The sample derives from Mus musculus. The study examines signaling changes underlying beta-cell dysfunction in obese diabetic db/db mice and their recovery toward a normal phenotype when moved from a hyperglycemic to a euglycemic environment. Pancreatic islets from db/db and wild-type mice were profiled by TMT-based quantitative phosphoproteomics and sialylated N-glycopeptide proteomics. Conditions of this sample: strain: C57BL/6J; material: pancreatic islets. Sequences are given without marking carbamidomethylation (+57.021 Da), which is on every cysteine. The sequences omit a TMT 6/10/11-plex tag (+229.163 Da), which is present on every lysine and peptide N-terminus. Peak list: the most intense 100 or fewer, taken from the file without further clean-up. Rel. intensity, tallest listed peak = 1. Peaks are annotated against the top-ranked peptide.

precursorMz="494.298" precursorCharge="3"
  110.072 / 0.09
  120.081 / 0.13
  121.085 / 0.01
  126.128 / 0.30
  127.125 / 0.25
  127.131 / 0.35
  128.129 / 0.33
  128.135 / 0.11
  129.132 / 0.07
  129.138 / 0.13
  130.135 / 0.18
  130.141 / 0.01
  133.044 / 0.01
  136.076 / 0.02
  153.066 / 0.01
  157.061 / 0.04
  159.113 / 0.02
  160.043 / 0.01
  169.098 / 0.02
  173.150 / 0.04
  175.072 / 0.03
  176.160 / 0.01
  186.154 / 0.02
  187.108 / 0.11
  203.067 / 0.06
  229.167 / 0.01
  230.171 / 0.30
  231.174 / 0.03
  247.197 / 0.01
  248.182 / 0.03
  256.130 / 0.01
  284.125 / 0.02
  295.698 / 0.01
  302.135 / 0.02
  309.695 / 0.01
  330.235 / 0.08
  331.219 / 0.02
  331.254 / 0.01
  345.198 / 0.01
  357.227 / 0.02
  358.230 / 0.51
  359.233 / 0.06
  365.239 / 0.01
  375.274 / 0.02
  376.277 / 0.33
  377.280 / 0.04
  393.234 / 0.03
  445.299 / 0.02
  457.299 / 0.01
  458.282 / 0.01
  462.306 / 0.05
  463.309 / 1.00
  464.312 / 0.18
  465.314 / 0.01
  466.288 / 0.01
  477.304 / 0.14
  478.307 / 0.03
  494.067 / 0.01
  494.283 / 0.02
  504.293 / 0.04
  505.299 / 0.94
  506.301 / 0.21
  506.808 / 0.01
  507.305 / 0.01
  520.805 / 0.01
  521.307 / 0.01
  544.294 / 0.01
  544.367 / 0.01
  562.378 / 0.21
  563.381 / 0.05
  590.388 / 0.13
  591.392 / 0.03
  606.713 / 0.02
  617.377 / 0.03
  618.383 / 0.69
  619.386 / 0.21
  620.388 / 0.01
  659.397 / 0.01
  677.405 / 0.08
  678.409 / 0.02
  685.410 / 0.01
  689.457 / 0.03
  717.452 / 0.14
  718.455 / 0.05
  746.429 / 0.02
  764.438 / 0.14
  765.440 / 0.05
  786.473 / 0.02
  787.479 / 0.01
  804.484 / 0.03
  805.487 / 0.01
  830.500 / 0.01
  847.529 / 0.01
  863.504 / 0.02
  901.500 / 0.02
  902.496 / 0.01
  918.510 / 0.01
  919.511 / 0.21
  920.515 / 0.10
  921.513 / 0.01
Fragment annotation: 376.277 (y1), 463.309 (y2), 562.378 (y3), 677.405 (y4), 764.438 (y5), 863.504 (y6), 358.230 (b1), 505.299 (b2), 618.383 (b3), 717.452 (b4), 804.484 (b5), 919.511 (b6), 445.299 (y2-H2O), 544.367 (y3-H2O), 659.397 (y4-H2O), 746.429 (y5-H2O), 786.473 (b5-H2O), 901.500 (b6-H2O), 330.235 (a1), 477.304 (a2), 590.388 (a3), 689.457 (a4), 159.113 (int. VS-CO), 169.098 (int. VS-H2O), 175.072 (int. SN[Deamidated]-CO), 187.108 (int. VS), 203.067 (int. SN[Deamidated]), 284.125 (int. VSN[Deamidated]-H2O), 302.135 (int. VSN[Deamidated]), 120.081 (immonium F), 230.171 (intact tag), 126.128 (reporter ion), 127.125 (reporter ion), 127.131 (reporter ion), 128.129 (reporter ion), 128.135 (reporter ion), 129.132 (reporter ion), 129.138 (reporter ion), 130.135 (reporter ion), 130.141 (reporter ion), 121.085 (immonium F isotope), 231.174 (intact tag isotope), 359.233 (b1 isotope), 377.280 (y1 isotope), 464.312 (y2 isotope), 465.314 (y2 2nd isotope), 478.307 (a2 isotope), 506.301 (b2 isotope), 507.305 (b2 2nd isotope), 563.381 (y3 isotope), 591.392 (a3 isotope), 619.386 (b3 isotope), 620.388 (b3 2nd isotope), 678.409 (y4 isotope), 718.455 (b4 isotope), 765.440 (y5 isotope), 787.479 (b5-H2O isotope), 805.487 (b5 isotope), 902.496 (b6-H2O isotope), 920.515 (b6 isotope), 921.513 (b6 2nd isotope)
Leading candidate: QFLVSN[Deamidated]VSK
Reliability: 99%
Lower-ranked matches: none in contention
Modified residues: deamidation on N6 | Theoretical neutral mass: 1479.8703 Da | Share of listed intensity explained: 92% | Source protein: Intercellular adhesion molecule 2 (Icam2, P35330)